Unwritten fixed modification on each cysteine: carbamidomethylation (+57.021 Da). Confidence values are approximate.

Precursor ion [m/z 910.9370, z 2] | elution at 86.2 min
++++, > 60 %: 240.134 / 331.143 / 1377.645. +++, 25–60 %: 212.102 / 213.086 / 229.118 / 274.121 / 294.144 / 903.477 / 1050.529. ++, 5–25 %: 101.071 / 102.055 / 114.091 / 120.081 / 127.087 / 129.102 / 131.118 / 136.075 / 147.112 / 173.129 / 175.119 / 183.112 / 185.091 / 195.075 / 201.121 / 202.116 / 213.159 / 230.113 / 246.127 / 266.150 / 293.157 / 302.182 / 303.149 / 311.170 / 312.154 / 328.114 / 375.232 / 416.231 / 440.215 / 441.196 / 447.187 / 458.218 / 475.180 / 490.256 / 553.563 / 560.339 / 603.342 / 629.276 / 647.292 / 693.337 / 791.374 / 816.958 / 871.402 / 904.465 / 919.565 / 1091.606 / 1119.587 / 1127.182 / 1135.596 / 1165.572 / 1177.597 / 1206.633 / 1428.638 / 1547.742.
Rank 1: ICGLPDDFPLSCTAVR [firm, 99%]
Error: -0.1 ppm; Matched intensity: 41%; Bond coverage: 8 of 15; Order taken from the database: I1-C2, P5-D6, P9-L10, S11-V15
Peak labels: 175.119 [y1] | 693.337 [y6] | 903.477 [y8] | 1050.529 [y9] | 1165.572 [y10] | 1377.645 [y12] | 1547.742 [y14] | 274.121 [b2] | 331.143 [b3] | 246.127 [a2] | 303.149 [a3] | 328.114 [PDD internal] | 441.196 [LPDD internal] | 475.180 [PDDF internal] | 120.081 [imm. F]

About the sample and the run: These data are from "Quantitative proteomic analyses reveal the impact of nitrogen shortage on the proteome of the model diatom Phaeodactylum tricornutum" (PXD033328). Source species: Phaeodactylum tricornutum. Recorded for this sample: strain: Pt1 CCMP2561; material: cells; time: 7 days. Protein digestion was performed with trypsin. Instrument = Q Exactive HF; fragmentation = HCD.